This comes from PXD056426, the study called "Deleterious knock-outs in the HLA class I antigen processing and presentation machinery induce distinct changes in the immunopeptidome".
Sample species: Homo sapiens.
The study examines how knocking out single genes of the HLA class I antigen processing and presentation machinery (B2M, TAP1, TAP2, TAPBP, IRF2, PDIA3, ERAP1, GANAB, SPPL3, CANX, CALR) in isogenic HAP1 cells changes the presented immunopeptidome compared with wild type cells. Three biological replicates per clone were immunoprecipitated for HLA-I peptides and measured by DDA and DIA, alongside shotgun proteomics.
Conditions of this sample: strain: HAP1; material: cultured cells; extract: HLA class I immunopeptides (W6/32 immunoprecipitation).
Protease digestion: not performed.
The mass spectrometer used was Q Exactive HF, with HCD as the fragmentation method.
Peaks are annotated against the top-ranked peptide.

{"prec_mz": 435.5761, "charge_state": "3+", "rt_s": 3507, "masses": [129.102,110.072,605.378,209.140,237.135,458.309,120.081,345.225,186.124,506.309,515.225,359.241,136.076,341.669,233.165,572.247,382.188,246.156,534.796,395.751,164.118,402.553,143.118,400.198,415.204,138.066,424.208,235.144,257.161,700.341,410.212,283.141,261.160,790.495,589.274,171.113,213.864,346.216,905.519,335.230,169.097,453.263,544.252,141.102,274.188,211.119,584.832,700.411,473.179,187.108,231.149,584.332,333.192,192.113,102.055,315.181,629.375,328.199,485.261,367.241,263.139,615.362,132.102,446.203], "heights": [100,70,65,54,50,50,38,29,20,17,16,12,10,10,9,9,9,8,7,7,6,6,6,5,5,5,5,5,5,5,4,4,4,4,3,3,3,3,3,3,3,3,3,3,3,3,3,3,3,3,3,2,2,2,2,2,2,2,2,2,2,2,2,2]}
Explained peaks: y2 = 274.188, y3 = 345.225, y4 = 458.309, y5 = 605.378, y6²⁺ = 367.241, y7 = 790.495, y7²⁺ = 395.751, y8 = 905.519, y8²⁺ = 453.263, y9²⁺ = 534.796, y10²⁺ = 584.332, b2 = 237.135, b3 = 400.198, b4 = 515.225, b5 = 572.247, b6 = 700.341, b7²⁺ = 424.208, y2-NH3 = 257.161, y3-NH3 = 328.199, b3-H2O = 382.188, b6-H2O²⁺ = 341.669, b7-H2O²⁺ = 415.204, a2 = 209.140, a5 = 544.252, internal GK = 186.124, internal FL-CO = 233.165, internal VY-CO = 235.144, internal FL = 261.160, internal VY = 263.139, internal GKF = 333.192, Imm-H = 110.072, Imm-F = 120.081, Imm-Y = 136.076, y10²⁺+i = 584.832
Best match: HVYDGKFLARV 99%
Formula: C61H93N17O15; Matched intensity: 70%; From protein: Cholinesterase (BCHE, P06276); Position in protein: 154-164; Organism: Homo sapiens; Order not fixed by the main ion series: R10-V11